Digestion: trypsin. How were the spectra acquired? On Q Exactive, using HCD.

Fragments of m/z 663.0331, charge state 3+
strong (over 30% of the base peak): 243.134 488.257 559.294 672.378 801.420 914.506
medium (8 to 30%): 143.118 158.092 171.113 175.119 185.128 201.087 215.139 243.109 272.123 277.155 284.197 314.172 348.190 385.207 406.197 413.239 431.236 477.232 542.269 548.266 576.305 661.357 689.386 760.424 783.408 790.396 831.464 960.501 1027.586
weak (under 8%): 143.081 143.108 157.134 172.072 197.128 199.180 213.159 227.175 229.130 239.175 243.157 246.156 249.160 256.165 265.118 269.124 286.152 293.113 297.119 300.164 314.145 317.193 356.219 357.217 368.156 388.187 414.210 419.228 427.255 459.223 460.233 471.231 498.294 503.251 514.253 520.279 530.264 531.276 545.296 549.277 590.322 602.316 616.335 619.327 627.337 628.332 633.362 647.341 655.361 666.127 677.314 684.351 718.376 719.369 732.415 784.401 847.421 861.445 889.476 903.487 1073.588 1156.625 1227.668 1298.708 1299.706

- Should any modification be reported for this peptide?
  The answer is no.

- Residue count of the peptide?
  Residues: 19.

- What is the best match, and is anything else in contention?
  {"AVLEYLAAEILELAGNAAR": 0.99}

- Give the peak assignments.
  - 143.081: AA internal
- 143.118: a2
- 157.134: LA-CO internal
- 158.092: y1-NH3
- 171.113: b2
- 172.072: GN internal
- 175.119: y1
- 185.128: LA internal
- 199.180: IL-CO internal
- 201.087: AE internal
- 213.159: VL internal
- 215.139: LE-CO internal
- 227.175: IL internal
- 229.130: y2-NH3
- 243.109: AGN internal
- 243.134: LE internal
- 246.156: y2
- 249.160: YL-CO internal
- 256.165: LAA internal
- 265.118: EY-CO internal
- 272.123: AAE internal
- 277.155: YL internal
- 284.197: b3
- 293.113: EY internal
- 300.164: y3-NH3
- 314.145: AGNA internal
- 314.172: AEI internal
- 317.193: y3
- 348.190: YLA internal
- 356.219: EIL internal
- 385.207: LAAE internal
- 388.187: LEY-H2O internal
- 406.197: LEY internal
- 413.239: b4
- 414.210: y4-NH3
- 419.228: YLAA internal
- 427.255: AEIL internal
- 431.236: y4
- 471.231: y5-NH3
- 477.232: EYLA internal
- 488.257: y5
- 542.269: y6-NH3
- 559.294: y6
- 576.305: b5
- 672.378: y7
- 689.386: b6
- 760.424: b7
- 783.408: y8-H2O
- 784.401: y8-NH3
- 801.420: y8
- 831.464: b8
- 914.506: y9
- 960.501: b9
- 1027.586: y10
- 1073.588: b10
- 1156.625: y11
- 1227.668: y12
- 1298.708: y13
- 1299.706: y13+i

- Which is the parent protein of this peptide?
  Histone H2A (MMYC01_207310, A0A175VTM6), residues 56 to 74.

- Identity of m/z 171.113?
  Ion b2 is the peak at m/z 171.113: the first 2 residues (AV), charge 1+.

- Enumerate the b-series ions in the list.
  b2, b3, b4, b5, b6, b7, b8, b9 and b10.

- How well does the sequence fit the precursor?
  Error -0.6 ppm vs. calculated m/z 663.0335.